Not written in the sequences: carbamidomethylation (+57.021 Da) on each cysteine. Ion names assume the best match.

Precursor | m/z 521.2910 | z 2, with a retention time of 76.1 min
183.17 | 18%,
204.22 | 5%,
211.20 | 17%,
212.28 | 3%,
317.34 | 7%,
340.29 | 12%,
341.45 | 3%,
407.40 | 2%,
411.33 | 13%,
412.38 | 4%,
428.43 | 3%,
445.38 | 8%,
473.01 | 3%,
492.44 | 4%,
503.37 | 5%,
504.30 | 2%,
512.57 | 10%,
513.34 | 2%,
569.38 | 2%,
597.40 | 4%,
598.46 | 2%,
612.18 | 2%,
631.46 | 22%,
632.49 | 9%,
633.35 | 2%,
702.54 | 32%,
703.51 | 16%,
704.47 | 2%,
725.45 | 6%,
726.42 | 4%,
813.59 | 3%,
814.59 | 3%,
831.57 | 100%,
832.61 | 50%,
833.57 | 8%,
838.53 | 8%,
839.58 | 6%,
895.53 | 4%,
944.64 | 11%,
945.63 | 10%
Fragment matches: 204.22 is y2 +GK, 317.34 is y3 +I, 445.38 is y4 +Q, 631.46 is y5 +W, 702.54 is y6 +A, 831.57 is y7 +E, 944.64 is y8 +L, 473.01 is y8(2+), 211.20 is b2 +PL, 340.29 is b3 +E, 411.33 is b4 +A, 597.40 is b5 +W, 725.45 is b6 +Q, 838.53 is b7 +I, 895.53 is b8 +G, 428.43 is y4-17, 813.59 is y7-18, 814.59 is y7-17, 183.17 is a2, 569.38 is a5, 512.57 is parent-18(2+), 412.38 is b4 isotope, 632.49 is y5 isotope, 703.51 is y6 isotope, 832.61 is y7 isotope, 839.58 is b7 isotope
Peptide: PLEAWQIGK
Estimated confidence: 99%
Close rivals: none found
Formula: C49H76N12O13
Calculated mass: 1040.5655 Da
Precursor mass error: +1.9 ppm
Share of listed intensity explained: 88%
Bond coverage: 8 of 8
Termini: one end was not made by the enzyme
Stretches of unproven order: none

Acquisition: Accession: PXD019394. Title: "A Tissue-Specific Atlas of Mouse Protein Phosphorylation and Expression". The origin of the sample is Mus musculus. The enzyme used for digestion was trypsin. Fragmentation was carried out by CID, with LTQ Orbitrap as the instrument. Fragment masses are of low resolution, good to about 0.5 m/z.